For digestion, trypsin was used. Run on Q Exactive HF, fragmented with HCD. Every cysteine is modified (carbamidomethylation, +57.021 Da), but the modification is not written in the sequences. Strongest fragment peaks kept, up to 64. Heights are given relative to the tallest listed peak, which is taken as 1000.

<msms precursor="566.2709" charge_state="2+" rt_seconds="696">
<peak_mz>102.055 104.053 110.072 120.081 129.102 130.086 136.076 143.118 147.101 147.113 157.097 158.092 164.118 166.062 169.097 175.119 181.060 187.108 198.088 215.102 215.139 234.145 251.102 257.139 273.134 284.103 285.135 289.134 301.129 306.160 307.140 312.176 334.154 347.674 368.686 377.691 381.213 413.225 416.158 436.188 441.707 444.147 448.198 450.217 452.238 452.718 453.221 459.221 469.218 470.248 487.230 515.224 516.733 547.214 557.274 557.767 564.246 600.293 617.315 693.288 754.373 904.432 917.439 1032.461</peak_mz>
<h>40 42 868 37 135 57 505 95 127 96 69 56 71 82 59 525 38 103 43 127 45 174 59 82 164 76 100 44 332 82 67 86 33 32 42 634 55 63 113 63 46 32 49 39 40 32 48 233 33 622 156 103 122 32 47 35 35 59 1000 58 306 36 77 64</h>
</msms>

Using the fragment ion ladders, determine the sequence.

The precursor has m/z 566.2709 and charge 2+, which gives a neutral mass of 1130.527 Da.

y ladder (C-terminus first), start = water + proton (19.018):
y1 175.119: +156.101 = R
y2 312.176: +137.057 = H
y3 413.225: +101.049 = T
y4 470.248: +57.023 = G
y5 617.315: +147.067 = F
y6 754.373: +137.058 = H
y7 917.439: +163.066 = Y
y8 1032.461: +115.022 = D
The whole peptide (MH+) lies 99.07 above the last y ion, matching V

b series (read from the N-terminus; start 1.007, a proton):
b2 215.102: +214.095 = possibly D + V
b4 515.224: +300.122 = possibly H + Y, or N + W

The matched peptide is VDYHFGTHR, calculated mass 1130.526 Da.

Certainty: secure
Ion assignments:
y1 175.119
y2 312.176
y3 413.225
y4 470.248
y5 617.315
y6 754.373
y6++ 377.691
y7 917.439
y7++ 459.221
y8 1032.461
y8++ 516.733
b2 215.102
b4 515.224
y1-NH3 158.092
y4-H2O 452.238
y4-NH3 453.221
y5-NH3 600.293
y6-H2O++ 368.686
y7-H2O++ 450.217
a2 187.108
a4 487.230
internal HF-CO 257.139
internal YH-CO 273.134
internal HF 285.135
internal YH 301.129
internal DYH 416.158
internal YHF 448.198
imm(H) 110.072
imm(F) 120.081
imm(Y) 136.076